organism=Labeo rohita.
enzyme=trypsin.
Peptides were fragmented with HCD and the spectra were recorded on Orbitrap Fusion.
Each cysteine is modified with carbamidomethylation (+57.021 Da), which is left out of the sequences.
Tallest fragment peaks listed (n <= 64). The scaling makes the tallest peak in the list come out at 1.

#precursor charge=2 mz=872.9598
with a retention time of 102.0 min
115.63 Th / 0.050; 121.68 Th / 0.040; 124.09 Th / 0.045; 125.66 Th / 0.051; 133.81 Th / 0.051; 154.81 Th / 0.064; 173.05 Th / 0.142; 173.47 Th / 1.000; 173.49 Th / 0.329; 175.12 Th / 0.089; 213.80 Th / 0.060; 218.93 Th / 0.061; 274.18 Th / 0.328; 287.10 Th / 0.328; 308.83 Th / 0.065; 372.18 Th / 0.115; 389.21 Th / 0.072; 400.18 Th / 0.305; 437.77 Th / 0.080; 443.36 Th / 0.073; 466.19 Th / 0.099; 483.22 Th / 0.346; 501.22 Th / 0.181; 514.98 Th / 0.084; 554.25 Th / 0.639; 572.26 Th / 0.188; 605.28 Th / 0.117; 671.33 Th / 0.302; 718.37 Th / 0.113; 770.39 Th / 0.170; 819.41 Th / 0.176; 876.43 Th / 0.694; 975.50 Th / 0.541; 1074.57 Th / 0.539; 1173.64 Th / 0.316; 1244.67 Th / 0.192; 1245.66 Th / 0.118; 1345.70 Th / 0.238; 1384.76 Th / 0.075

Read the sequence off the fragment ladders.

Neutral precursor mass: 1743.905 Da, from m/z 872.9598 at charge 2+.

From the C-terminus, the y series, with water plus one proton (19.018) as its origin:
y1 175.12: +156.10 = R
y2 274.18: +99.06 = V
y3 389.21: +115.03 = D
y5 605.28: +216.07 = maybe D + T, or E + S; order not shown
y6 718.37: +113.09 = L/I
y7 819.41: +101.04 = T
y8 876.43: +57.02 = G
y9 975.50: +99.07 = V
y10 1074.57: +99.07 = V
y11 1173.64: +99.07 = V
y12 1244.67: +71.03 = A
y13 1345.70: +101.03 = T
From the last y ion to the intact peptide (MH+): 399.21 = an open gap

Here is the b series, read from the N-terminus and starting from a proton (1.007):
b ion 173.05: +172.04 = maybe D + G; order not shown
b ion 287.10: +114.05 = N
b ion 400.18: +113.08 = L/I
b ion 501.22: +101.04 = T
b ion 572.26: +71.04 = A
b ion 671.33: +99.07 = V
b ion 770.39: +99.06 = V

Result: (172.04 Da)NLTAVVVGTL(216.07 Da)DVR, incomplete where a mass is shown. L is written for L/I.

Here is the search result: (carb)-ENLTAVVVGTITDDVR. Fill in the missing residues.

172.04: (carb)-E, 172.048 by calculation
216.07: TD, 216.075 by calculation
The whole peptide comes to 1743.900 Da, against 1743.905 measured.

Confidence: 90%
Assignments:
b1 173.05
y1 175.12
y2 274.18
b2 287.10
a3 372.18
y3 389.21
b3 400.18
b4-H2O 483.22
b4 501.22
b5-H2O 554.25
b5 572.26
y5 605.28
b6 671.33
y6 718.37
b7 770.39
y7 819.41
y8 876.43
y9 975.50
y10 1074.57
y11 1173.64
y12 1244.67
y13 1345.70